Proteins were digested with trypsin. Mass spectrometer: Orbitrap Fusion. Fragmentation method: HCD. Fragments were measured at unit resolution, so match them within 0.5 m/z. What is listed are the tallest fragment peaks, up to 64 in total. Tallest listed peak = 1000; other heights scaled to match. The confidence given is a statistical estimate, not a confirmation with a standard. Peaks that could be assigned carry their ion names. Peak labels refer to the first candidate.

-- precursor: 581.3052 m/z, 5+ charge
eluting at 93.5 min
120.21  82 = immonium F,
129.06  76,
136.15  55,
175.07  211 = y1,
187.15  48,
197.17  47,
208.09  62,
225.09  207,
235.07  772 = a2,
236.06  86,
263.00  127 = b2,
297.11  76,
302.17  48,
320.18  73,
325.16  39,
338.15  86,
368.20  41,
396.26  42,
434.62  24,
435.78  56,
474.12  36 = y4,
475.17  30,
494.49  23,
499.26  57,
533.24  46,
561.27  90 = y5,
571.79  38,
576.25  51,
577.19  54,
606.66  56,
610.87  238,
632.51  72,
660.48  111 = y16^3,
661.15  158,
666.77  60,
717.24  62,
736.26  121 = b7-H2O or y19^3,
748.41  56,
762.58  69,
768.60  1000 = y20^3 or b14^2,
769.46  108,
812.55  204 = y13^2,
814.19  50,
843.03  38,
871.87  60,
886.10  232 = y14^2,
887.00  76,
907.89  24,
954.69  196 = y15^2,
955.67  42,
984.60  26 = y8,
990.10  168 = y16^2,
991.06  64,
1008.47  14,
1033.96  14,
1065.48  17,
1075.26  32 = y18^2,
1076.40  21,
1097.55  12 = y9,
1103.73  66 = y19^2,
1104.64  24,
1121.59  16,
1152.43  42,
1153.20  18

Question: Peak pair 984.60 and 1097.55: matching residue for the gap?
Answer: Difference 112.95, in line with leucine or isoleucine (L/I) (residue mass 113.08).

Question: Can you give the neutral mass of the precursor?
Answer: The calculation (m/z − 1.00728) × 5 returns 2901.490 Da.

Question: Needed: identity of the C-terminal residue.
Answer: Arginine, R.

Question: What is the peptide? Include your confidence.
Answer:
  DFLSHPGGIAHFEQLRLFFESSLVR (0.99)

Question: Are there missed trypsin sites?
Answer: Missed after R16; count 1.